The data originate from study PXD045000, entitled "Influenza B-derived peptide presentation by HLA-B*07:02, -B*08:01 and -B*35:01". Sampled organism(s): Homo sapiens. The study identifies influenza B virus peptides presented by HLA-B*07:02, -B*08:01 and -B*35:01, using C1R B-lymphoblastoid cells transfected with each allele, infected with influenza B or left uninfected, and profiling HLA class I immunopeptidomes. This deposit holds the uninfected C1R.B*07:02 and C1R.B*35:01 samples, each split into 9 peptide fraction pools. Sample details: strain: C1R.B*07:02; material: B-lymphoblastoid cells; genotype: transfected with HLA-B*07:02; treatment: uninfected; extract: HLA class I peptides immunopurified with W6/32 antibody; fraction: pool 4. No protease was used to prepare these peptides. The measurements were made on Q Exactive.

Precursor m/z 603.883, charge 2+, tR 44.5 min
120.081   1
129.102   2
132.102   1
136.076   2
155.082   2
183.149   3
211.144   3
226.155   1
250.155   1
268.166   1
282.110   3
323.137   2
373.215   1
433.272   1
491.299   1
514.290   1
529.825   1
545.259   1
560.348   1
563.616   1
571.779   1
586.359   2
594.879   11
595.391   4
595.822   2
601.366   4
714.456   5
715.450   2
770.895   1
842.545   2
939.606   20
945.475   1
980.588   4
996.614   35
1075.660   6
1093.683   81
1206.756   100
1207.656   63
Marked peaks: {"132.102": "y1", "155.082": "internal-PG", "183.149": "a2", "211.144": "b2", "226.155": "internal-PK", "250.155": "b3-18", "268.166": "b3", "529.825": "b10-17(2+)", "594.879": "precursor-18(2+)", "601.366": "y5", "714.456": "y6", "842.545": "y7", "939.606": "y8", "996.614": "y9", "1075.660": "b10", "1093.683": "y10", "1206.756": "precursor"}
Potential peptides:
- LPGPKIARLEL (confidence 99%)
Formula: C56H99N15O14 | Bonds covered: 7 of 10 | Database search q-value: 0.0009 | Protein match: BBSome complex member BBS7 (BBS7, Q8IWZ6) | Location: 61-71 | Protein's organism: Homo sapiens | Precursor neutral mass: 1205.751 Da | Order not shown by the fragments: A7-E10